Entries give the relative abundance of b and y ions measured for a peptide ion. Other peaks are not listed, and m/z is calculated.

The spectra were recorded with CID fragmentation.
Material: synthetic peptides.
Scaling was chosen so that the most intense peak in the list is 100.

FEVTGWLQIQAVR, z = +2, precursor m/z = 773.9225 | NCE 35
274.187 6 y2
277.118 21 b2
345.224 26 y3
376.187 13 b3
414.259 2 y7++
473.283 46 y4
477.234 11 b4
507.298 3 y8++
534.256 11 b5
586.333 47 y10++
586.367 47 y5
635.867 49 y11++
700.388 6 y12++
714.426 84 y6
720.335 43 b6
827.510 100 y7
833.419 29 b7
961.478 24 b8
1013.589 39 y8
1070.611 51 y9
1074.562 33 b9
1171.658 60 y10
1202.620 27 b10
1270.727 11 y11
1273.658 15 b11
1372.726 25 b12
1399.769 3 y12

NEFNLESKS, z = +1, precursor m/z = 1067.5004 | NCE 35
321.177 2 y3
391.161 17 b3
450.219 9 y4
505.204 19 b4
563.304 14 y5
618.288 58 b5
677.346 27 y6
747.331 50 b6
824.415 49 y7
834.363 29 b7
953.457 5 y8
962.458 100 b8

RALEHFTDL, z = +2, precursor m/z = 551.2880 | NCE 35
228.146 1 b2
247.129 4 y2
304.169 11 b5++
316.656 1 y5++
341.230 2 b3
348.177 4 y3
377.703 13 b6++
428.227 36 b7++
437.719 1 y7++
470.272 10 b4
473.237 1 y8++
485.741 100 b8++
495.245 16 y4
607.331 24 b5
632.304 4 y5
754.399 17 b6
761.346 1 y6
855.447 2 b7
874.430 1 y7
945.468 1 y8
970.474 1 b8

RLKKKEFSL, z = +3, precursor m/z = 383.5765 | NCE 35
132.102 7 y1
219.134 4 y2
263.695 4 b4++
270.192 2 b2
312.174 1 y5++
327.742 4 b5++
366.202 4 y3
376.221 4 y6++
392.264 2 b6++
398.287 6 b3
440.269 1 y7++
465.798 20 b7++
495.245 2 y4
496.811 1 y8++
509.314 100 b8++
526.382 2 b4
623.340 2 y5
654.477 1 b5
751.435 1 y6
783.520 1 b6
879.530 1 y7
930.588 1 b7

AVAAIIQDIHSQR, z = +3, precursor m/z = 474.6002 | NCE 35
152.092 1 y2++
171.113 6 b2
175.119 1 y1
242.150 3 b3
264.138 1 y4++
303.178 1 y2
313.187 3 b4
320.680 1 y5++
378.193 2 y6++
390.210 2 y3
426.271 5 b5
442.223 4 y7++
498.765 14 y8++
527.268 1 y4
539.355 1 b6
555.307 21 y9++
560.311 1 b11++
590.825 14 y10++
624.341 1 b12++
626.344 100 y11++
640.353 1 y5
667.414 1 b7
675.878 1 y12++
755.379 1 y6
782.441 1 b8
883.438 1 y7
895.525 1 b9
996.522 1 y8
1032.584 1 b10
1180.643 1 y10

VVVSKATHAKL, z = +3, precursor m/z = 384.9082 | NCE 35
132.102 1 y1
199.144 8 b2
234.650 1 y4++
257.173 1 b5++
260.197 1 y2
285.174 1 y5++
292.692 1 b6++
298.213 1 b3
320.692 1 y6++
331.234 1 y3
343.216 1 b7++
428.256 5 y8++
447.264 1 b9++
477.790 100 y9++
511.311 1 b10++
513.340 1 b5
527.324 7 y10++
569.341 1 y5
584.377 1 b6
640.378 1 y6
685.424 1 b7
768.473 1 y7
822.483 1 b8
855.505 1 y8
893.520 1 b9

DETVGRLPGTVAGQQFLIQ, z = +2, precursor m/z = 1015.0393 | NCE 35
346.124 1 b3
373.245 1 y3
445.193 1 b4
463.241 1 b9++
502.214 1 b5
520.313 3 y4
563.299 1 b11++
627.328 1 b13++
648.372 4 y5
658.315 10 b6
691.357 1 b14++
755.386 2 b15++
764.436 2 y14++
771.400 51 b7
776.430 1 y6
792.946 7 y15++
828.921 10 b16++
833.452 6 y7
842.481 4 y16++
868.452 4 b8
885.463 36 b17++
893.005 6 y17++
904.489 14 y8
925.474 5 b9
942.005 100 b18++
957.526 3 y18++
1003.557 3 y9
1026.521 5 b10
1104.605 2 y10
1125.590 25 b11
1161.626 2 y11
1196.627 19 b12
1253.648 3 b13
1258.679 46 y12
1371.763 5 y13
1381.707 10 b14
1509.766 7 b15
1527.864 1 y14
1584.886 4 y15
1656.834 6 b16
1683.954 1 y16
1769.918 9 b17
1785.002 1 y17
1883.002 2 b18